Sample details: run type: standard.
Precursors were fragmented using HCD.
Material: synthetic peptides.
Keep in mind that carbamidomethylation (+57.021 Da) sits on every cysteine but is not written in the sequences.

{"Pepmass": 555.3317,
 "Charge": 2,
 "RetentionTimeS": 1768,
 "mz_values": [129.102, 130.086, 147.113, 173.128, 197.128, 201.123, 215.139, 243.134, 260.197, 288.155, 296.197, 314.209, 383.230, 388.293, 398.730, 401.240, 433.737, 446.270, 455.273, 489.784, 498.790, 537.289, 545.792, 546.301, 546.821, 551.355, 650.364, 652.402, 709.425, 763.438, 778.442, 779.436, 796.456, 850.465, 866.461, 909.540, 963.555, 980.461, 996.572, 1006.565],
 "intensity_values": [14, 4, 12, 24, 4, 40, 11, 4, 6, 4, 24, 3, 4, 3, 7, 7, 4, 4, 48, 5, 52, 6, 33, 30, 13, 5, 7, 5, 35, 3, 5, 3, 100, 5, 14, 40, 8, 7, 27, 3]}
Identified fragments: {"y7": 796.456, "y9^2": 498.790, "y8^2": 455.273, "b2": 201.123, "y8": 909.540, "y6": 709.425, "y9": 996.572, "a2": 173.128, "b3-H2O": 296.197, "y1-H2O": 129.102, "prec-NH3^2": 546.821, "y1": 147.113, "b9": 963.555, "y7^2": 398.730, "b4": 401.240, "y2": 260.197, "y9-H2O^2": 489.784, "y5": 652.402, "b8": 850.465, "y4": 551.355, "y7-H2O": 778.442, "y1-NH3": 130.086, "int SIS": 288.155, "y8-H2O^2": 446.270, "b4-H2O": 383.230, "y7-NH3": 779.436, "b3": 314.209, "y3": 388.293}
Possible identities:
  LSISGTYKLK [99%]
Elemental formula: C51H88N12O15
Share of listed intensity explained: 80%
Backbone bonds with an ion: 9 of 9
Measured neutral mass: 1108.649 Da
Residues whose order the peaks leave open: none